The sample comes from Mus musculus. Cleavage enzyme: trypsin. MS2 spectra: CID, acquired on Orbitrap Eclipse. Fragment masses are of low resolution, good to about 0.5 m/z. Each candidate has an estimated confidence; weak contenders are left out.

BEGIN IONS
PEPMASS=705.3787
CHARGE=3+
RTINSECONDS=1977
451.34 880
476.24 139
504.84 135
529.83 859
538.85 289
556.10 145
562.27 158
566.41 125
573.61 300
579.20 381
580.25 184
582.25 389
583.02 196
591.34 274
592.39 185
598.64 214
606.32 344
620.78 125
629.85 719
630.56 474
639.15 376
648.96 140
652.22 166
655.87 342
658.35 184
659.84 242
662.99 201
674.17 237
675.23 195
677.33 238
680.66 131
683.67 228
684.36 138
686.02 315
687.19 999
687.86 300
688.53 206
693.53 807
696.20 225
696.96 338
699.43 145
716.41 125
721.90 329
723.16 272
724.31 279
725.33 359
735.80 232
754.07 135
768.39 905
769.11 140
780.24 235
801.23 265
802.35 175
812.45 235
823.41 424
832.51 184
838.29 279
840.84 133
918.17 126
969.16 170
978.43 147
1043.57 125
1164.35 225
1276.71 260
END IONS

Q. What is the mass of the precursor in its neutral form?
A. The expression (m/z − 1.00728) × 3 evaluates to 2113.114 Da.

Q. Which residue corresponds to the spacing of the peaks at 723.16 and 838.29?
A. The step is 115.13; aspartate (D) has residue mass 115.03 and matches it.

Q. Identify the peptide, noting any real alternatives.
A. [TMTpro]-QASPETSASLDGSQK[TMTpro]
Estimated probability: 99%

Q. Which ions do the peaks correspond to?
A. 451.34 = y1, 476.24 = a2 or y6²⁺, 529.83 = b8-H2O²⁺, 538.85 = b8²⁺, 562.27 = y2-NH3, 579.20 = y2, 580.25 = y2 iso1, 582.25 = b9²⁺, 591.34 = b3, 598.64 = y9²⁺, 629.85 = b10-H2O²⁺, 639.15 = b10²⁺, 687.19 = b11-H2O²⁺, 696.20 = b11²⁺, 699.43 = precursor-H2O³⁺, 723.16 = y4, 725.33 = b12²⁺, 768.39 = b13²⁺, 823.41 = b14-H2O²⁺, 832.51 = b14²⁺ or y14-H2O²⁺, 838.29 = y5, 918.17 = b6, 1276.71 = b10

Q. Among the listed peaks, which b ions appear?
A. b3, b6, b8, b9, b10, b11, b12 and b13.

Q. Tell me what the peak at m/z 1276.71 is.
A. That's b10 at m/z 1276.71, in other words the first 10 residues (QASPETSASL), charge 1+.

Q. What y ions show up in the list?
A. y1, y2, y4, y5 and y9.

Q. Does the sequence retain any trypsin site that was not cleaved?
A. No missed sites.